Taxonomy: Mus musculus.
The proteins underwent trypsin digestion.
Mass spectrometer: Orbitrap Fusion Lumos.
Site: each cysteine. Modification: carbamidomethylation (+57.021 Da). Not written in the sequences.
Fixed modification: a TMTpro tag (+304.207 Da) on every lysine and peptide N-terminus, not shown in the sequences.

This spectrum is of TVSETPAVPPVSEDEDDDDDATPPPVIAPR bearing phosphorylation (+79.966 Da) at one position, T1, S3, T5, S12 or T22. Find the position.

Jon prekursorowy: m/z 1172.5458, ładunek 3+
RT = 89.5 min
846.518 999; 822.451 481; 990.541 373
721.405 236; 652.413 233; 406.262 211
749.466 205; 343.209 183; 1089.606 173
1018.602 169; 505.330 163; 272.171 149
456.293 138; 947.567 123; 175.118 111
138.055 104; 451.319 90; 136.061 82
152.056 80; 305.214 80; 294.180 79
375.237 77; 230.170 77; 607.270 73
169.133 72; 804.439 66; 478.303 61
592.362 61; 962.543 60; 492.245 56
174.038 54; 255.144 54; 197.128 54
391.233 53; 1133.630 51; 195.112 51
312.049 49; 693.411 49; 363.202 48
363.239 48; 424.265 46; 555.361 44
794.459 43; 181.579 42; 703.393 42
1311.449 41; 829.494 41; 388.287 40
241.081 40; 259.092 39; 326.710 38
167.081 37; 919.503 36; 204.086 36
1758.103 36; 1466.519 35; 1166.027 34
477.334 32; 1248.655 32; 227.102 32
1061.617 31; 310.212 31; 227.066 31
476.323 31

The peptide is TVSETPAVPPVS[Phospho]EDEDDDDDATPPPVIAPR, with the modification on S12. Supporting ion data: b5 at 822.451, b7 at 990.541 and b8 at 1089.606. Fit: S12, not T5. Fits S12, not S3: b4 at 721.405, b5 at 822.451 and b7 at 990.541. y9 at 947.567, y10 at 1018.602 and y11 at 1133.630: consistent with S12, not with T22.

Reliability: 99%
Peak identities: 175.118 y1, 272.171 y2, 343.209 y3, 456.293 y4, 555.361 y5, 652.413 y6, 326.710 y6^2, 749.466 y7, 375.237 y7^2, 846.518 y8, 947.567 y9, 1018.602 y10, 1133.630 y11, 1248.655 y12, 406.262 b1, 505.330 b2, 592.362 b3, 721.405 b4, 822.451 b5, 919.503 b6, 990.541 b7, 1089.606 b8, 255.144 y2-NH3, 829.494 y8-NH3, 703.393 b4-H2O, 804.439 b5-H2O, 477.334 a2, 693.411 a4, 794.459 a5, 962.543 a7, 1061.617 a8, 169.133 VP-CO internal, 195.112 PP internal, 197.128 VP internal, 294.180 VPP internal, 310.212 PVI internal, 391.233 PPPV internal, 478.303 PPVIA internal, 305.214 cleaved tag